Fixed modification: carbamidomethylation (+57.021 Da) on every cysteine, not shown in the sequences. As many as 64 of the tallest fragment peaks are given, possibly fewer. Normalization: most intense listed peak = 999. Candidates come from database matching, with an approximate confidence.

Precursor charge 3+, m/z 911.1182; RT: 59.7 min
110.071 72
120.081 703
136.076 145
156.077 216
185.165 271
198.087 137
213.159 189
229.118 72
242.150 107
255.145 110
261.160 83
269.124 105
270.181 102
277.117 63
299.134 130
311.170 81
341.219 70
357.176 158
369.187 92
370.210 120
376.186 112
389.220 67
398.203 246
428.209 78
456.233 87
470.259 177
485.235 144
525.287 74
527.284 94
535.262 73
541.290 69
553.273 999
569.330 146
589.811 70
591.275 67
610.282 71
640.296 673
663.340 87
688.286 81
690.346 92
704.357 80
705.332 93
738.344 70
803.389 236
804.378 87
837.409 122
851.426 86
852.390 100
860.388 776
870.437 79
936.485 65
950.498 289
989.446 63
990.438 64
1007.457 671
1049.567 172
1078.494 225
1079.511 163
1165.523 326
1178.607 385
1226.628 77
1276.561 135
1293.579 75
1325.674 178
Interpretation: IVGAEVAYFVEFLQSAFGYSPSNVH 99%
Modifications: none | Formula: C129H183N29O37 | Calculated mass: 2730.3330 Da | Precursor mass error: -0.1 ppm | Share of listed intensity explained: 70% | From protein: Pancreatic triacylglycerol lipase (PNLIP, P16233) | Position in protein: 140-164 | Protein's organism: Homo sapiens | Measured neutral mass: 2730.333 Da
Fragment assignments: {"y5": 553.273, "y8": 860.388, "immonium F": 120.081, "y9": 1007.457, "b11": 1178.607, "y11": 1165.523, "b9": 950.498, "a2": 185.165, "int. PSNV": 398.203, "y10": 1078.494, "y1": 156.077, "b2": 213.159, "b12": 1325.674, "b5": 470.259, "b10": 1049.567, "int. VGAE": 357.176, "b6": 569.330, "immonium Y": 136.076, "y12-NH3": 1276.561, "int. PSN": 299.134, "int. FVE": 376.186, "y2": 255.145, "int. LQ": 242.150, "b3": 270.181, "y3": 369.187, "int. FL": 261.160, "y12": 1293.579, "y5-H2O": 535.262, "immonium H": 110.071, "int. EV": 229.118, "b4": 341.219, "int. FLQ": 389.220, "y9-NH3": 990.438, "int. EF": 277.117, "y9-H2O": 989.446}

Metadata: Sample organism: Homo sapiens. Ion dissociation was performed by HCD.